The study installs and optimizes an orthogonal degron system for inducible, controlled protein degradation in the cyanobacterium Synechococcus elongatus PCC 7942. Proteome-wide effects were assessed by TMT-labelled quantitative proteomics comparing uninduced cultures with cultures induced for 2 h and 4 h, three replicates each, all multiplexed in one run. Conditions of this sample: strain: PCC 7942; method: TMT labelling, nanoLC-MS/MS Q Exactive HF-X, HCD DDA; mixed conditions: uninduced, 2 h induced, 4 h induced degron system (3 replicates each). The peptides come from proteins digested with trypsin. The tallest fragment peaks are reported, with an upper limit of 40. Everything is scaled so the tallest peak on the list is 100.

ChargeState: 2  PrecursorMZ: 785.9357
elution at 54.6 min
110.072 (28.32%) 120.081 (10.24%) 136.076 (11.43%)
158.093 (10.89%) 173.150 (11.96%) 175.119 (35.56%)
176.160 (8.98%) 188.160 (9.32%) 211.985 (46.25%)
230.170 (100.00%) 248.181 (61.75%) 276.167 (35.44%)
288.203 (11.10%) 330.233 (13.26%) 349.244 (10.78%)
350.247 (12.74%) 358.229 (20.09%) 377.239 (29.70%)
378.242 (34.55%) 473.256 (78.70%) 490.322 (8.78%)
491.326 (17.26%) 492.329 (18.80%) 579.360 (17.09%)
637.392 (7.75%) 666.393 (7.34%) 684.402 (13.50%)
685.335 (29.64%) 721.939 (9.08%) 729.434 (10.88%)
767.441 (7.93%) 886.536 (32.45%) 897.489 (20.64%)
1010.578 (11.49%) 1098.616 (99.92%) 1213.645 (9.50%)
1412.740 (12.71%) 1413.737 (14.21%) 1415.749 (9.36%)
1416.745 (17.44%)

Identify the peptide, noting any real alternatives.
  [TMT6plex]-QDPDVILVGETR (0.99)

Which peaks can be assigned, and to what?
175.119 -> y_1, 276.167 -> y_2, 886.536 -> y_8, 1098.616 -> y_10, 1213.645 -> y_11, 358.229 -> b_1, 473.256 -> b_2, 685.335 -> b_4, 897.489 -> b_6, 1010.578 -> b_7, 158.093 -> y_1-NH3, 330.233 -> a_1, 637.392 -> int(PDVILV), 230.170 -> cleaved tag